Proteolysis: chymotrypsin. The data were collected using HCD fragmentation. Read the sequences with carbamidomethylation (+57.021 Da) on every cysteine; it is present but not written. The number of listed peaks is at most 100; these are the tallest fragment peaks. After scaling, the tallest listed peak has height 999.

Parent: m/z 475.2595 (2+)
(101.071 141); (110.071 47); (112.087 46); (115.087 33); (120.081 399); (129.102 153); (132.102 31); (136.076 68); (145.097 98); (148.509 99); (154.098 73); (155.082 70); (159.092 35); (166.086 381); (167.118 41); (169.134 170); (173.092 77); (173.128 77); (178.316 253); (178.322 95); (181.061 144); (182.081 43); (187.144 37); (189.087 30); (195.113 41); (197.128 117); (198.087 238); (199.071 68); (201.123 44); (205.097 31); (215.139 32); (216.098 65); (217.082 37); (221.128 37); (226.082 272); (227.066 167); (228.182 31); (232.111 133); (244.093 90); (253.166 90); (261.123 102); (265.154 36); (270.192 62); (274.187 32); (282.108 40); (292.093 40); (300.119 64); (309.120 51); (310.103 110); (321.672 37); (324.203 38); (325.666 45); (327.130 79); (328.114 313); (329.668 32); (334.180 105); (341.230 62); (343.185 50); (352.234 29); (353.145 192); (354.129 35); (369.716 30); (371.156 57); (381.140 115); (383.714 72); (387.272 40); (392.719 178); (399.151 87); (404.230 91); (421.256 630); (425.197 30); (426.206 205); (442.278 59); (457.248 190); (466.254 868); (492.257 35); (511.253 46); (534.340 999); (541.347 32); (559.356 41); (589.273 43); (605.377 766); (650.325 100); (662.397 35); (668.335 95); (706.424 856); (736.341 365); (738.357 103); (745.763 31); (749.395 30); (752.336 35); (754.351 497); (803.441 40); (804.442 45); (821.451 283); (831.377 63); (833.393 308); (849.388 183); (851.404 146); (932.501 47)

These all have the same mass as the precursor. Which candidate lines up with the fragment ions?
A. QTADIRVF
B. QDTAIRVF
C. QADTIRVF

B
Ion types: b and y; matched: 7 for A, 10 for B and 7 for C.

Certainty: 0.99
Annotation:
a1: 101.071
imm R-NH3: 112.087
imm F: 120.081
internal TA-CO: 145.097
internal TA-H2O: 155.082
y1: 166.086
internal TA: 173.092
internal DT-CO: 189.087
internal DT-H2O: 199.071
a2: 216.098
internal DT: 217.082
b2-H2O: 226.082
b2-NH3: 227.066
b2: 244.093
y2: 265.154
internal IR: 270.192
b3-H2O: 327.130
b3-NH3: 328.114
b6-H2O^2: 334.180
internal AIR: 341.230
b6^2: 343.185
b7-H2O^2: 383.714
b7^2: 392.719
b4-NH3: 399.151
y3-NH3: 404.230
y3: 421.256
internal TAIR: 442.278
precursor-H2O^2: 466.254
b5-H2O: 511.253
y4: 534.340
y5: 605.377
b6-NH3: 668.335
y6: 706.424
y7-H2O: 803.441
y7: 821.451